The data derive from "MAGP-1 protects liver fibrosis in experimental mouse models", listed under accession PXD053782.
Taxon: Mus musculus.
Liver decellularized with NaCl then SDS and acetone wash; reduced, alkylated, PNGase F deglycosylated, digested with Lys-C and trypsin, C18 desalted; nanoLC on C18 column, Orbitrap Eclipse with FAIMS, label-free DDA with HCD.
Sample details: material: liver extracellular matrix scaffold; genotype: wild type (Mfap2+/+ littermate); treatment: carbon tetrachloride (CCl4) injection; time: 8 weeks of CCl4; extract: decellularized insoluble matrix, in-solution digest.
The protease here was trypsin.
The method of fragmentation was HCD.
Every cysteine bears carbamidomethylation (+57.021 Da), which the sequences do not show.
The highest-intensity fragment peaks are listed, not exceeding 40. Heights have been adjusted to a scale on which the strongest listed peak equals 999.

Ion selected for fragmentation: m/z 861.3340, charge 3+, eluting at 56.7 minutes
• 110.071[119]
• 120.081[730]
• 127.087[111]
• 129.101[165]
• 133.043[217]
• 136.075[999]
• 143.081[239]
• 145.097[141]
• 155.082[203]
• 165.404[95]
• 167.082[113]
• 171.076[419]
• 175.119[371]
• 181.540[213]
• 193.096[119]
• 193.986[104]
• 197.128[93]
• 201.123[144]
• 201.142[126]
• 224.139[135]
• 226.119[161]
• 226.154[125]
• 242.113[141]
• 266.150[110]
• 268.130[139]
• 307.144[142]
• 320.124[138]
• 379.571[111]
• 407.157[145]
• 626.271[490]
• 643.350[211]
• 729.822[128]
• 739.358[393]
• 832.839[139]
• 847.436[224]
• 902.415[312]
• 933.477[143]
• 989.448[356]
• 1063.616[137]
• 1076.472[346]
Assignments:
120.081,immonium F
133.043,immonium C(cam)
136.075,immonium Y
175.119,y1
320.124,b3
407.157,b4
626.271,y4
739.358,y5
902.415,y6
989.448,y7
1076.472,y8
Assignment: DGFSCSDIDECGYSSYLCQYR
Conf.: good
Theoretical neutral mass: 2580.9832 Da
Backbone bonds with an ion: 8 of 20
Protein match: EGF-containing fibulin-like extracellular matrix protein 2 (Efemp2, Q9WVJ9)
Species: Mus musculus
Observed mass: 2580.980 Da
Order not shown by the fragments: D1-F3, C5-Y13, C18-Y20